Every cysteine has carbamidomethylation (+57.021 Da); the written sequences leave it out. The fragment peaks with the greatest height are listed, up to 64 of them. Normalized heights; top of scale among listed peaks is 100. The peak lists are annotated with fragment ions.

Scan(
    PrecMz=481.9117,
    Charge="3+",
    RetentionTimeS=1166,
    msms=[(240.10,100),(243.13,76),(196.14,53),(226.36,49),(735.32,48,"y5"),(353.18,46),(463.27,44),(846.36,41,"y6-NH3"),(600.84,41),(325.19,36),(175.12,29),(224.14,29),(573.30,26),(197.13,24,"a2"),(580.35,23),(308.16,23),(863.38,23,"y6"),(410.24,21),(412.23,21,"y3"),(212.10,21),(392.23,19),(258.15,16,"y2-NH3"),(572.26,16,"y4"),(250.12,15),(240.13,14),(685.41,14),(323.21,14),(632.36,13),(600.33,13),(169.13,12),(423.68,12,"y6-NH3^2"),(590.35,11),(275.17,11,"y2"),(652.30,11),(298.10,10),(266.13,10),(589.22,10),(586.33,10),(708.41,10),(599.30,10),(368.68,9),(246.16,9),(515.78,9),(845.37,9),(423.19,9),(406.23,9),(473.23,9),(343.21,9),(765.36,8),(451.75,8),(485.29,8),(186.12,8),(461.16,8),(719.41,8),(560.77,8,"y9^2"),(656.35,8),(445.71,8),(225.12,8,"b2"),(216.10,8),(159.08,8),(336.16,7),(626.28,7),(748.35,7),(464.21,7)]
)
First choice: [Gln->pyro-Glu]-QIVSAVQYCHQK
Estimated probability: 90%
Error: +10.8 ppm | Bonds covered: 7 of 11 | Observed mass: 1442.713 Da

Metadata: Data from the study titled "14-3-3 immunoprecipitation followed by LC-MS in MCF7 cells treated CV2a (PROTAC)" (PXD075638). The sample was sourced from Homo sapiens. Recorded for this sample: strain: MCF7; material: cells; extract: pan-14-3-3 immunoprecipitation. Digestion of the proteins employed trypsin. Instrument used: Orbitrap Exploris 480. Fragmentation used: HCD.